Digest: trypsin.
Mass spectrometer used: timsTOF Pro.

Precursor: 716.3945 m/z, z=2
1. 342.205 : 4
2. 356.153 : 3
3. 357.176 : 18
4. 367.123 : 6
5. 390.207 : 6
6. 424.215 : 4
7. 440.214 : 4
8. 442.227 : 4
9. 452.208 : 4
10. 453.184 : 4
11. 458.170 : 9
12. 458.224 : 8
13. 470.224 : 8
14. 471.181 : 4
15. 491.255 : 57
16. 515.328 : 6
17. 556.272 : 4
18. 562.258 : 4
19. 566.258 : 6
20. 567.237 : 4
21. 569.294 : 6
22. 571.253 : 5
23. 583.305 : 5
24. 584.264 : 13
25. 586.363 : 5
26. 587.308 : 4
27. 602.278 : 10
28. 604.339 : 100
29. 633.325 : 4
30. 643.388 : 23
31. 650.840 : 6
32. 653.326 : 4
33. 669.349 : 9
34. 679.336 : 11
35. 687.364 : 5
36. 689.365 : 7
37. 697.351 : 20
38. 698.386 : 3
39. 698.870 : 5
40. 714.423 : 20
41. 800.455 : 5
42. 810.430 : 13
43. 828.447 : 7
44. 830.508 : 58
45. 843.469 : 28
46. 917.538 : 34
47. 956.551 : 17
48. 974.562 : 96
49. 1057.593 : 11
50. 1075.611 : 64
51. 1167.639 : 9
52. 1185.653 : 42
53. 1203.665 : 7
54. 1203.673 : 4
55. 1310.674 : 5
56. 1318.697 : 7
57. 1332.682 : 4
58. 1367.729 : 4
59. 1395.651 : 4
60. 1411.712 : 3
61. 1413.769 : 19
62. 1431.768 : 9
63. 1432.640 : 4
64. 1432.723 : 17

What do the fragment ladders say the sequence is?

Precursor m/z 716.3945, charge 2+, neutral mass 1430.774 Da.

y ions read from the C-terminal end; the starting point is water plus a proton (19.018):
y? 390.207: +371.189 = a stretch that the mass alone does not identify
y? 491.255: +101.048 = T
y? 604.339: +113.084 = L/I
y? 830.508: +226.169 = possibly L/I + L/I
y? 917.538: +87.030 = S
y? 974.562: +57.024 = G
y? 1075.611: +101.049 = T
y? 1203.673: +128.062 = Q
y? 1318.697: +115.024 = D
The gap from the last y ion to the whole peptide (MH+) is 113.08, which corresponds to L/I

Start at 1.007 (a proton) and follow the b series from the N-terminus:
b? 357.176: +356.169 = a stretch that the mass alone does not identify
b? 458.224: +101.048 = T
b? 602.278: +144.054 = a gap consistent with G + S
b? 828.447: +226.169 = possibly L/I + L/I

Reading, N- to C-terminus: LDQTGS(226.169 Da)LT(371.189 Da) (unresolved stretches are given as masses). Leu and Ile weigh the same, so both are written L.

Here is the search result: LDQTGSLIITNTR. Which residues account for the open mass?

226.169 = LI (calculated 226.168)
371.189 = NTR (calculated 371.192)
Whole peptide: calculated 1430.773 Da, measured 1430.774.

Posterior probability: 0.99
Peak identities: 604.339 y5, 974.562 y9, 1075.611 y10, 830.508 y7, 491.255 y4, 1185.653 y11-H2O, 917.538 y8, 697.351 b7-H2O, 357.176 b3, 956.551 y9-H2O, 584.264 b6-H2O, 810.430 b8-H2O, 1057.593 y10-H2O, 602.278 b6, 458.224 b4, 828.447 b8, 1318.697 y12, 650.840 y12-H2O²⁺, 390.207 y3, 800.455 a8, 587.308 y5-NH3, 440.214 b4-H2O, 1203.673 y11
Probable co-eluting peptide: EAM[+15.9949]QLEAGAGVAIR, charge 2, m/z 716.37; its peaks: 515.328 y5, 586.363 y6, 643.388 y7, 714.423 y8, 843.469 y9